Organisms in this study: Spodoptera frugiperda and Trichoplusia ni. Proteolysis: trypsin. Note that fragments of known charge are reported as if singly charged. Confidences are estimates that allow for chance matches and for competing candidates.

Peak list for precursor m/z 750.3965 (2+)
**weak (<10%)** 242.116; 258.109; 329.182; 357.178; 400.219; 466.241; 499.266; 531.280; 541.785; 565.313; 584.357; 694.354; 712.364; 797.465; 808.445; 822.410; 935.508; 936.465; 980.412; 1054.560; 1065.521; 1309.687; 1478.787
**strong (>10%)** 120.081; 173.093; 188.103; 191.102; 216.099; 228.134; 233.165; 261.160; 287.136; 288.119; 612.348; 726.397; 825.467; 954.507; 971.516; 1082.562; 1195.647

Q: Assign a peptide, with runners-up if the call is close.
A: FITHLNVEQINTA
Estimated confidence: confident
Other candidates: none

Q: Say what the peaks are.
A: 120.081 (imm(F)) | 173.093 (y2-H2O+) | 188.103 (internal-NT-CO) | 191.102 (y2+) | 216.099 (internal-NT) | 228.134 (internal-LN) | 233.165 (a2+) | 258.109 (internal-EQ) | 261.160 (b2+) | 287.136 (y3-H2O+) | 288.119 (y3-NH3+) | 329.182 (internal-INT) | 357.178 (internal-VEQ) | 400.219 (y4-H2O+) | 466.241 (internal-THLN) | 499.266 (b4+) | 541.785 (b9++) | 584.357 (a5+) | 612.348 (b5+) | 726.397 (b6+) | 797.465 (a7+) | 825.467 (b7+) | 954.507 (b8+) | 1082.562 (b9+) | 1195.647 (b10+) | 1309.687 (b11+)

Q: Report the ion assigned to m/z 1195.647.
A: mz=1195.647; ion=b10+; description=the first 10 residues (FITHLNVEQI), charge 1+